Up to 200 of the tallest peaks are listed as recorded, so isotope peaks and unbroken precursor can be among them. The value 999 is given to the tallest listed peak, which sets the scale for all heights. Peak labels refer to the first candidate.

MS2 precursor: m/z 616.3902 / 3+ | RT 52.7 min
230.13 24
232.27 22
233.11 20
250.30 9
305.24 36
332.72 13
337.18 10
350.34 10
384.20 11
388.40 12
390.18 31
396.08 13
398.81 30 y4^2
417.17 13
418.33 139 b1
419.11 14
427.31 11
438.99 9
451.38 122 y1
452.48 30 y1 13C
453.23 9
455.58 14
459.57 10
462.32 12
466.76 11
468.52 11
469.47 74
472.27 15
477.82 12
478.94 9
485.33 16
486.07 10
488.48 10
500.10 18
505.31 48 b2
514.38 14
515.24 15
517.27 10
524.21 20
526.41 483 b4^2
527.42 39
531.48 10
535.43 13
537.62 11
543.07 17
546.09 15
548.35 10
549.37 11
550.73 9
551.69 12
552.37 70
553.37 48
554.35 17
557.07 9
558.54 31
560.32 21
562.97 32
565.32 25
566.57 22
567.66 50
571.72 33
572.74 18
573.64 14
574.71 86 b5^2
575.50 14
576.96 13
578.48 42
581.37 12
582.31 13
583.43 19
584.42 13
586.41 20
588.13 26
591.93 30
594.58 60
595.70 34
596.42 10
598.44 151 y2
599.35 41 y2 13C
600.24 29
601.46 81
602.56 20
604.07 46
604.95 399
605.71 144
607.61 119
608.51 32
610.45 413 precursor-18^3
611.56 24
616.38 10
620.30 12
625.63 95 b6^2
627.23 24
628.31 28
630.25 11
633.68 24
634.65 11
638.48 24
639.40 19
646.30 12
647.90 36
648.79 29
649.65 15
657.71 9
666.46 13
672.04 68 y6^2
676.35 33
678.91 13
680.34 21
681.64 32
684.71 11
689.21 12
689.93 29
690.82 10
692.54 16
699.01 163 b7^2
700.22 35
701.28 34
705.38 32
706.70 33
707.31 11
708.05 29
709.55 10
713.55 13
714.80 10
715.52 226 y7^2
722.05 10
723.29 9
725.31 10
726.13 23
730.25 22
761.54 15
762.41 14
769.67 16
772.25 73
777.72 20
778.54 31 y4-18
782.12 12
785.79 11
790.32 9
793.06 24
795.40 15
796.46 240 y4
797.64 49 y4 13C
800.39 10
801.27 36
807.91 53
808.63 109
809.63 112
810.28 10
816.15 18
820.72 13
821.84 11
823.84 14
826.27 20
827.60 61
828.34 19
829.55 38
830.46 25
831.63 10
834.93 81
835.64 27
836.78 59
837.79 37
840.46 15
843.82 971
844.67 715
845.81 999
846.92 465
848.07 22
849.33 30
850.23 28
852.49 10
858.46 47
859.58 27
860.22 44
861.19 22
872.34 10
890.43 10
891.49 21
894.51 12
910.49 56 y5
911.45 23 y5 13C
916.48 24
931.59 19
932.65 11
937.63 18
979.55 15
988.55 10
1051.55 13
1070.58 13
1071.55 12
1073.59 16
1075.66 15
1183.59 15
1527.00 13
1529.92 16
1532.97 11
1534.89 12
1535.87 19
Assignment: (tmtpro)-ISK(tmtpro)NPTFK(tmtpro) (99%)
Calculated mass: 1846.1498 Da | Matched intensity: 24% | Bonds covered: 7 of 7 | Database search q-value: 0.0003 | Source protein: Cell growth-regulating nucleolar protein (LYAR, Q9NX58) | Protein positions: 362-369 | Measured neutral mass: 1846.149 Da

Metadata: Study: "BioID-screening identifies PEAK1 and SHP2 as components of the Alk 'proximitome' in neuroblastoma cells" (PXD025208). Species of origin: Homo sapiens. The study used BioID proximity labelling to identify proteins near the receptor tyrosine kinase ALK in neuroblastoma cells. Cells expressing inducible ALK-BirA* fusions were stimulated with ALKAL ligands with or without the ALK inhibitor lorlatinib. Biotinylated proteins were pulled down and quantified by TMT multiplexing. Conditions of this sample: strain: neuroblastoma cell line expressing inducible ALK-BirA*; material: cells; extract: streptavidin pull-down of biotinylated proteins. Digestion: trypsin. Mass spectrometer: Orbitrap Fusion Lumos. Fragmentation method: CID. The fragment scans are low resolution (about ±0.5 m/z).